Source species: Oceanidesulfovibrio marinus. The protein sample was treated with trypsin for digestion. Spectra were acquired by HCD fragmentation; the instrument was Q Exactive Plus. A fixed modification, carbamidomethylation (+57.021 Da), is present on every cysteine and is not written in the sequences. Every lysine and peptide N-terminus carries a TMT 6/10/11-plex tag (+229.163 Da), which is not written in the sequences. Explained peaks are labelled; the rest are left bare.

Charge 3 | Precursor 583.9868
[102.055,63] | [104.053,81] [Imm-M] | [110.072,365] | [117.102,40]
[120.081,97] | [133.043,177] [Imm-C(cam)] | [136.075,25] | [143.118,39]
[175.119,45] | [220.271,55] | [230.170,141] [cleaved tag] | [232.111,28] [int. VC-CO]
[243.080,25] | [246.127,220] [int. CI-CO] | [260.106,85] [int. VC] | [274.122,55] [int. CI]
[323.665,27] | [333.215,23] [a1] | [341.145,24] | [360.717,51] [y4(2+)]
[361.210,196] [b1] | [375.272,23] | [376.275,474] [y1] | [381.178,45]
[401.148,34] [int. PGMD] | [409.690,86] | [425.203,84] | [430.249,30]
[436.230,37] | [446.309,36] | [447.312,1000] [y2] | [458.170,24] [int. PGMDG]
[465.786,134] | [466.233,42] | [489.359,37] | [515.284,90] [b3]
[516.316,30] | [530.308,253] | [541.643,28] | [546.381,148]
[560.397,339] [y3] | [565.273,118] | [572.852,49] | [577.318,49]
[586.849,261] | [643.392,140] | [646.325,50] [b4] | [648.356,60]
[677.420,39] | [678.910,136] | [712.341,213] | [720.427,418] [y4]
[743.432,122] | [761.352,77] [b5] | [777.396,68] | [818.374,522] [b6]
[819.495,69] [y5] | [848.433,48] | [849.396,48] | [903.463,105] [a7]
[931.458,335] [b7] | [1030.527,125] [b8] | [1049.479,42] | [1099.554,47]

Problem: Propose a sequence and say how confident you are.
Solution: MPGMDGLVCIAK
Posterior probability: 0.99

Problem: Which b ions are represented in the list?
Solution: b1, b3, b4, b5, b6, b7 and b8.

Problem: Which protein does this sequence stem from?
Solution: Response regulatory domain-containing protein (DQK91_19360, A0A6P1ZCV0), residues 58 to 69 (other genes whose proteins hold it: 1).